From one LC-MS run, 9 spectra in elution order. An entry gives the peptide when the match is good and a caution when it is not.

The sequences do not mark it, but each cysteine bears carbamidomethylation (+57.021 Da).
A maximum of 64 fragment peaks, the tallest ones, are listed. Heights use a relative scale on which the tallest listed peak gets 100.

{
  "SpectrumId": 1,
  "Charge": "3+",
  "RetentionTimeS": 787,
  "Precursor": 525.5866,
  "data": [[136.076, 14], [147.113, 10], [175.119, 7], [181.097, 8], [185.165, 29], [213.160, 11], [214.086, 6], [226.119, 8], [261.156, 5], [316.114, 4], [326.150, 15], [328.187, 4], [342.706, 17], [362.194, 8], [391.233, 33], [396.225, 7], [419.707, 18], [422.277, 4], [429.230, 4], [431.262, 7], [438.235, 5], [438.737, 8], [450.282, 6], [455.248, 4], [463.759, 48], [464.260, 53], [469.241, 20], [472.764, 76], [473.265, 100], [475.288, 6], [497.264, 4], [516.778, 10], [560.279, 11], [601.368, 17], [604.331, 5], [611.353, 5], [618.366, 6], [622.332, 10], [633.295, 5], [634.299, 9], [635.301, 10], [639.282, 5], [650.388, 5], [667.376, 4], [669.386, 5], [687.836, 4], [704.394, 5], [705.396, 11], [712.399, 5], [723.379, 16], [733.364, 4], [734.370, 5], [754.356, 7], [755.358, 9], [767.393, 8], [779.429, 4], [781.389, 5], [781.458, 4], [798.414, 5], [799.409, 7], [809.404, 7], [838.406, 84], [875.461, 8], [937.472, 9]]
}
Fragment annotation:
- y1, 147.113
- y3, 422.277
- y5, 650.388
- y11^2, 687.836
- y6, 779.429
Peptide: AEHQQDSEDLFKK [fairly high]
Modifications: none; Calculated monoisotopic mass: 1573.7372 Da

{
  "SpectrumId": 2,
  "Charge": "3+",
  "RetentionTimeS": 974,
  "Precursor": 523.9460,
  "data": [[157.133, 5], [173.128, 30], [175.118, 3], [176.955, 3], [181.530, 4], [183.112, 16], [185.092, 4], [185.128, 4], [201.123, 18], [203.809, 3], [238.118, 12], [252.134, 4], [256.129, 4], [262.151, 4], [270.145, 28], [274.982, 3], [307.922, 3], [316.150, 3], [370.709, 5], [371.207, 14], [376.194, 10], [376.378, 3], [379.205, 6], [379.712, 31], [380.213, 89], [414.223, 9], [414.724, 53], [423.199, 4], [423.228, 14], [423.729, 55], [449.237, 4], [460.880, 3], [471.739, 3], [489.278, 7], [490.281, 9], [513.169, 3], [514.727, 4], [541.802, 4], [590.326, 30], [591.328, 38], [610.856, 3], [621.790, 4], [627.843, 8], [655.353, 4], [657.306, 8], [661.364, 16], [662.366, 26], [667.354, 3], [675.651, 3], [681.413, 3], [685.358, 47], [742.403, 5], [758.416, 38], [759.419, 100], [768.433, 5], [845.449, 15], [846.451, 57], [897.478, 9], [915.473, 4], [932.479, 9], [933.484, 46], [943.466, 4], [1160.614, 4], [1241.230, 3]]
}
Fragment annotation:
- a2, 173.128
- y1, 175.118
- b2-H2O, 183.112
- b2, 201.123
- b3, 316.150
- y7^2, 449.237
- y9^2, 541.802
- y11^2, 627.843
- y5, 655.353
- y12^2, 685.358
- y6, 768.433
- y7, 897.478
- b9, 915.473
Peptide: TVDATGKEIELTHR [high]
Modifications: none; Calculated monoisotopic mass: 1568.8158 Da
Probably co-isolated: LSSPATLNSR/2 at m/z 523.29, with y2 262.151, y3 376.194, y4 489.278, y5 590.326, y6 661.364, y7 758.416, y8 845.449, y9 932.479

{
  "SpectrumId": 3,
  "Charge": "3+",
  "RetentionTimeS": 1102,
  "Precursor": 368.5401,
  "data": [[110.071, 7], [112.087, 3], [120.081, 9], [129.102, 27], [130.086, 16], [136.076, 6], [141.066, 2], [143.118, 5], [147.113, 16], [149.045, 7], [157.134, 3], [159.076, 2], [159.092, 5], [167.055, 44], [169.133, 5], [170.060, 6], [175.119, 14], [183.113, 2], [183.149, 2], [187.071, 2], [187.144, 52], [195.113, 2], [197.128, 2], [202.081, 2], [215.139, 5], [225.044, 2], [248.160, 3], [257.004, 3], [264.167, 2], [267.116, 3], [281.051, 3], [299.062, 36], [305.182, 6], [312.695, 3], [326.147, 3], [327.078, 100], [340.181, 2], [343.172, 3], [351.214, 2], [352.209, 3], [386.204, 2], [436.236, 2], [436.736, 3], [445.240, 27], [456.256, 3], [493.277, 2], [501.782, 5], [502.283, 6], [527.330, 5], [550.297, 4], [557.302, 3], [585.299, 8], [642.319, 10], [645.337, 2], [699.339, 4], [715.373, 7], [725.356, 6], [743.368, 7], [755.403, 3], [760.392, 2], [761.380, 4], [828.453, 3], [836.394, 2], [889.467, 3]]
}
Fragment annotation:
- immonium R-NH3, 112.087
- y1-H2O, 129.102
- y1-NH3, 130.086
- y1, 147.113
- a2, 187.144
- b2-H2O, 197.128
- b2, 215.139
- y2, 248.160
- y3, 305.182
- int. ADR, 343.172
- y6^2, 352.209
- y8-H2O^2, 436.236
- y8^2, 445.240
- int. LADR, 456.256
- y9^2, 501.782
- y9^2 iso1, 502.283
- b5, 557.302
- y8, 889.467
Peptide: TLADRLEGTK [high]
Modifications: none; Calculated monoisotopic mass: 1102.5982 Da

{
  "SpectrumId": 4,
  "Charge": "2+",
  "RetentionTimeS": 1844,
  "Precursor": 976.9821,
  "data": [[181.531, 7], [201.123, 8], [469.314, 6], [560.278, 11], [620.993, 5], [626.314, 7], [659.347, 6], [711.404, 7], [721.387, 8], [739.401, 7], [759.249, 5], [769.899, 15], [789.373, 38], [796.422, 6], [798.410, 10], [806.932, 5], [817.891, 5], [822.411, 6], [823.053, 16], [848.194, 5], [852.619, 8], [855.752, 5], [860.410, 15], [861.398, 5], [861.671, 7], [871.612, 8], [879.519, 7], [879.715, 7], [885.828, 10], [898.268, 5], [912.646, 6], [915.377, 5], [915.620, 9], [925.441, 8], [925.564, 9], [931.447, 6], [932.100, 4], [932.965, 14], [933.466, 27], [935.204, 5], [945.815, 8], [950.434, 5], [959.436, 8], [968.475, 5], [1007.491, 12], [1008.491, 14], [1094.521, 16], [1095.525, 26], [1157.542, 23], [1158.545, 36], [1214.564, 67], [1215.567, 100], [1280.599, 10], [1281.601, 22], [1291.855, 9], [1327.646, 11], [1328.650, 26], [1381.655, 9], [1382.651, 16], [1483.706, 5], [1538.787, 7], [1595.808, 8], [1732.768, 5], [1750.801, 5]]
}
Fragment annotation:
- b7, 626.314
- a8, 711.404
- b8-H2O, 721.387
- b8, 739.401
- y9, 789.373
- b9, 796.422
- y10, 860.410
- y11, 931.447
- parent-NH3^2, 968.475
- y13, 1157.542
- y14, 1214.564
- y14 iso1, 1215.567
- y15, 1327.646
Peptide: ASAEGPLLGPEAAPSGEGAGSK [fairly high]
Modifications: none; Calculated monoisotopic mass: 1951.9487 Da

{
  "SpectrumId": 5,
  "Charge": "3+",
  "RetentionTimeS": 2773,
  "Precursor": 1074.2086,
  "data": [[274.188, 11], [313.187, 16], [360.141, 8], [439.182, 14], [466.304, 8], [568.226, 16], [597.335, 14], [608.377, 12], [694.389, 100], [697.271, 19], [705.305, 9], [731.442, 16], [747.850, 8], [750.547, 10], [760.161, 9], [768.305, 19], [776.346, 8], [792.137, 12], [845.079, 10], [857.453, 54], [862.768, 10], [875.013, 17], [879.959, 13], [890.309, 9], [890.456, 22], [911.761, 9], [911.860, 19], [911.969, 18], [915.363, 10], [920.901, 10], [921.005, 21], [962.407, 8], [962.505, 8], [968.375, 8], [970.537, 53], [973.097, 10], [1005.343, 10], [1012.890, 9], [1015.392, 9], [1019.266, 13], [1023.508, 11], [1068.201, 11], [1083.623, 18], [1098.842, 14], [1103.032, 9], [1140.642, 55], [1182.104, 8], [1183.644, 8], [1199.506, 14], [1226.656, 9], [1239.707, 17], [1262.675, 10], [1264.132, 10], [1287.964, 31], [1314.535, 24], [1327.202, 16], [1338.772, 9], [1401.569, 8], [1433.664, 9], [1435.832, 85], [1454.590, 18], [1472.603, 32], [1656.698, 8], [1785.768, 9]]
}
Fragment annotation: none
Peptide: no confident match

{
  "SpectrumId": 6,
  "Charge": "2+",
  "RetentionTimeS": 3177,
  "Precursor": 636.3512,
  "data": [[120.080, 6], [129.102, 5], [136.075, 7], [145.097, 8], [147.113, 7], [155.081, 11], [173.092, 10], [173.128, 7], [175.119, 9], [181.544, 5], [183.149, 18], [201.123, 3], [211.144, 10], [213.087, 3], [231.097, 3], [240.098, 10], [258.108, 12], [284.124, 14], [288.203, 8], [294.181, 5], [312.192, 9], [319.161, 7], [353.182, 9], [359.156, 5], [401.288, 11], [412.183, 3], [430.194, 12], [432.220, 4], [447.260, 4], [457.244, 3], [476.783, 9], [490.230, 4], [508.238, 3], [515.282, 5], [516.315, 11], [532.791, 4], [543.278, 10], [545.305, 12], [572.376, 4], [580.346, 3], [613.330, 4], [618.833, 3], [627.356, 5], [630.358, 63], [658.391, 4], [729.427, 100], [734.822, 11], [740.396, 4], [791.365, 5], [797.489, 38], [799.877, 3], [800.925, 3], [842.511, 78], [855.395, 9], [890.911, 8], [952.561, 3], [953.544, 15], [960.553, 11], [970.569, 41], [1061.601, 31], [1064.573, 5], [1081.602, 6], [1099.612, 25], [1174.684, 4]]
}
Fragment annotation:
- a2, 145.097
- b2-H2O, 155.081
- b2, 173.092
- y1, 175.119
- int. TE-H2O, 213.087
- int. TE, 231.097
- int. EQ-H2O, 240.098
- int. EQ, 258.108
- b3-H2O, 284.124
- y2, 288.203
- int. TEQ, 359.156
- y3, 401.288
- b4-H2O, 412.183
- b4, 430.194
- y8-H2O^2, 476.783
- a5, 515.282
- y4, 516.315
- b5, 543.278
- y5-NH3, 613.330
- y5, 630.358
- y6, 729.427
- y7, 842.511
- y8-H2O, 952.561
- y8-NH3, 953.544
- y8, 970.569
- y9-H2O, 1081.602
- y9, 1099.612
Peptide: ATEQLVNDILR [high]
Modifications: none; Calculated monoisotopic mass: 1270.6881 Da

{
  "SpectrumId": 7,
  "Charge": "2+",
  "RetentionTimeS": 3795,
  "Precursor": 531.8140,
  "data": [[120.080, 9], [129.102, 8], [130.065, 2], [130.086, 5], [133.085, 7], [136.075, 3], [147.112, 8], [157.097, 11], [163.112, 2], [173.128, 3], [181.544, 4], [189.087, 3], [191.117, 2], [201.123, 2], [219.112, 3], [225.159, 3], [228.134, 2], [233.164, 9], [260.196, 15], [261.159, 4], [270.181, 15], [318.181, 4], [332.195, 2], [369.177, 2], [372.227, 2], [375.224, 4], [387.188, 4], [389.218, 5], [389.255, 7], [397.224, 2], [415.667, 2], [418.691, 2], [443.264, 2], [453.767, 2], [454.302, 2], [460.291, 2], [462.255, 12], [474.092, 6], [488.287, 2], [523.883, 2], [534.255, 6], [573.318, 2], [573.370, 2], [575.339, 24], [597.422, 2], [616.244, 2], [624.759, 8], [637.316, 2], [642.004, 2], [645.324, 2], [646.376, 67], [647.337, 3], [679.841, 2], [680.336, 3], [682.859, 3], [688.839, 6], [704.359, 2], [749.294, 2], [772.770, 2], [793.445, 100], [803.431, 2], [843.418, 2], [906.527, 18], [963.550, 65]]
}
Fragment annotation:
- immonium F, 120.080
- a2, 129.102
- y1-NH3, 130.086
- y1, 147.112
- b2, 157.097
- int. LS-CO, 173.128
- int. FA-CO, 191.117
- int. LS, 201.123
- int. FA, 219.112
- int. LF-CO, 233.164
- y2, 260.196
- int. LF, 261.159
- b3, 270.181
- int. GLF, 318.181
- int. LFA, 332.195
- y3, 375.224
- int. ALSD, 387.188
- int. GLFA, 389.218
- y7^2, 397.224
- y8^2, 453.767
- a5, 460.291
- y4, 462.255
- b5, 488.287
- y5, 575.339
- y6, 646.376
- y7, 793.445
- b8, 803.431
- y8, 906.527
- y9, 963.550
Peptide: VGLFALSDIK [high]
Modifications: none; Calculated monoisotopic mass: 1061.6121 Da

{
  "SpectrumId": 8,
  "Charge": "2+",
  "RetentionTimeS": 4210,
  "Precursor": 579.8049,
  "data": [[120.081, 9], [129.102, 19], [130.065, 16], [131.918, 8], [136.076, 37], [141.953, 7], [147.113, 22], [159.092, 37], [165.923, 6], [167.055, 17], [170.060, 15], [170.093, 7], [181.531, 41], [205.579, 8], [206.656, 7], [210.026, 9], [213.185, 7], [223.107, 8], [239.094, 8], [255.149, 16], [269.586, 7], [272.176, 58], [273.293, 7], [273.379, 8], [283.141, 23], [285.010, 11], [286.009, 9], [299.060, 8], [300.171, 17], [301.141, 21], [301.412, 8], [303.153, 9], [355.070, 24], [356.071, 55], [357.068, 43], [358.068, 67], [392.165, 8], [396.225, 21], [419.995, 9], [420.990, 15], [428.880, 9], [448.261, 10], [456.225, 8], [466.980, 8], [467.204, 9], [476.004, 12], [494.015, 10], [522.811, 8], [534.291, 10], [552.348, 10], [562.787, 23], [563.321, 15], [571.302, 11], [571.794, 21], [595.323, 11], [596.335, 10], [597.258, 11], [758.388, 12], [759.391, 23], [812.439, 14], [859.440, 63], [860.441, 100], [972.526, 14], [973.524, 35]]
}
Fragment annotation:
- immonium F, 120.081
- y1-H2O, 129.102
- immonium Y, 136.076
- y1, 147.113
- immonium W, 159.092
- a2, 272.176
- b2, 300.171
- y4, 448.261
- parent-NH3^2, 571.302
- y5, 595.323
- y6, 758.388
- y7, 859.440
- y8, 972.526
Peptide: WLTYFMAVK [high]
Modifications: none; Calculated monoisotopic mass: 1157.5943 Da

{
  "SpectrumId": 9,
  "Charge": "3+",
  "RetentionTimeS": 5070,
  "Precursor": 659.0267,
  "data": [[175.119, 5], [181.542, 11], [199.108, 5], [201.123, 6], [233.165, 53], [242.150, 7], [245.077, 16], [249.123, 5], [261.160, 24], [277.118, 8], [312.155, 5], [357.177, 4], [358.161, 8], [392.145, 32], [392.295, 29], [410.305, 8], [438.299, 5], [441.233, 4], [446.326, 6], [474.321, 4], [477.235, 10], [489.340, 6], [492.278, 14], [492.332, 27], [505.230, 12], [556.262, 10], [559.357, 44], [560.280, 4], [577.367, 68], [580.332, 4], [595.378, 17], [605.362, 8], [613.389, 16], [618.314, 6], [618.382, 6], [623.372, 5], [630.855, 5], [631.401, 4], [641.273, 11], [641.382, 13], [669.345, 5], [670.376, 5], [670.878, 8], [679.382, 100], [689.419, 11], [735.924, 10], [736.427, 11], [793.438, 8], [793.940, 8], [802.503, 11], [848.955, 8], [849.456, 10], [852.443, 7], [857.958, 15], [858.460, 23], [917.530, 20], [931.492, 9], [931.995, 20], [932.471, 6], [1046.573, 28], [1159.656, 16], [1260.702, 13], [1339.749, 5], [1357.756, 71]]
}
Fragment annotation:
- int. PT, 199.108
- a2, 233.165
- int. ED, 245.077
- int. FE-CO, 249.123
- b2, 261.160
- int. FE, 277.118
- int. EDI, 358.161
- int. FED, 392.145
- int. PTLE, 441.233
- a4, 477.235
- y4, 489.340
- b4, 505.230
- int. PTLED, 556.262
- y10^2, 580.332
- b5, 618.314
- y5, 618.382
- y11^2, 630.855
- int. PTLEDL, 669.345
- y12-H2O^2, 670.376
- y12-H2O^2 iso1, 670.878
- y12^2, 679.382
- y6, 689.419
- y13^2, 735.924
- y13^2 iso1, 736.427
- y14^2, 793.438
- y14^2 iso1, 793.940
- y7, 802.503
- y15-H2O^2, 848.955
- y15-H2O^2 iso1, 849.456
- y15^2, 857.958
- y15^2 iso1, 858.460
- y8, 917.530
- y16^2, 931.492
- y9, 1046.573
- y10, 1159.656
- y11, 1260.702
- y12-H2O, 1339.749
- y12, 1357.756
Peptide: IFEDIPTLEDLAETLKK [high]
Modifications: none; Calculated monoisotopic mass: 1974.0561 Da

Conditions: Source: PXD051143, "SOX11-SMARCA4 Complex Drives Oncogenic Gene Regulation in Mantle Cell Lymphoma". The sample was obtained from Homo sapiens. Conditions of this sample: strain: JVM2; material: nuclear protein extract; genotype: BioID2 only (control); treatment: doxycycline 0.1 ug/mL and biotin 50 uM; time: 24 h; extract: streptavidin pull-down of biotinylated proteins. Proteins were proteolysed with trypsin. Spectra were acquired by HCD fragmentation; the instrument was Orbitrap Fusion Lumos.